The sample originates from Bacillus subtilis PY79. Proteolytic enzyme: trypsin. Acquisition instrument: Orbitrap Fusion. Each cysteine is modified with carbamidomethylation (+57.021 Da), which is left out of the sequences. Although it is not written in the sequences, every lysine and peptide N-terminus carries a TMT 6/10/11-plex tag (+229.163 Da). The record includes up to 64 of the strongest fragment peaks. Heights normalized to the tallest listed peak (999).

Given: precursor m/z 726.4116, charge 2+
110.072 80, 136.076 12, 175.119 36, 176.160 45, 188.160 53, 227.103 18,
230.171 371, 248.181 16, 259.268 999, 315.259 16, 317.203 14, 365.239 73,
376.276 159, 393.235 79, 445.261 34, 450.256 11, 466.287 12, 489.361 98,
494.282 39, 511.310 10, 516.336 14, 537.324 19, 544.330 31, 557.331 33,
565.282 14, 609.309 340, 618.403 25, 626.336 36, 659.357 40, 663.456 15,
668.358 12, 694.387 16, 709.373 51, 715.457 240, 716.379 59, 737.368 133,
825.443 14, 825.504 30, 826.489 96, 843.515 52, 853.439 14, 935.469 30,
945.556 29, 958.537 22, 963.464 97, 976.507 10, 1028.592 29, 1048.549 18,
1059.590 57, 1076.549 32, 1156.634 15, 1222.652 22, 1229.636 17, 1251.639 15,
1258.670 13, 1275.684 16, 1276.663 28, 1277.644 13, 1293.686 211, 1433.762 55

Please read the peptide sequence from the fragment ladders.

Neutral precursor mass: 1450.809 Da, from m/z 726.4116 at charge 2+.

The y ions, taken from the C-terminus, build up from water plus a proton (19.018):
y1 376.276: +357.258 = K(+229.16)
y2 489.361: +113.085 = L/I
y3 618.403: +129.042 = E
y4 715.457: +97.054 = P
y5 843.515: +128.058 = Q
y6 958.537: +115.022 = D
y7 1059.590: +101.053 = T
Last y ion to whole peptide (MH+): 392.23 = Y with the terminal +229.16

Series: b; read from: N-terminus; start: a proton (1.007):
b1 393.235: +392.228 = Y with the terminal +229.16
b2 494.282: +101.047 = T
b3 609.309: +115.027 = D
b4 737.368: +128.059 = Q
b6 963.464: +226.096 = a mass that would fit E + P
b7 1076.549: +113.085 = L/I
Delta (MH+ - H2O - last b): 357.26 = K(+229.16)

Peptide: YTDQPEIK | calculated mass: 1450.807 Da. Note that the steps do not separate L from I.

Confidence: secure
Assignments:
cleaved tag 230.171
b3 609.309
y4 715.457
y1 376.276
b4 737.368
y2 489.361
b6 963.464
y5-NH3 826.489
b1 393.235
a1 365.239
y7 1059.590
y5 843.515
a4 709.373
b2 494.282
b7 1076.549
y5-H2O 825.504
a6 935.469
y3 618.403
y6 958.537
a7 1048.549
a2 466.287
Y immonium 136.076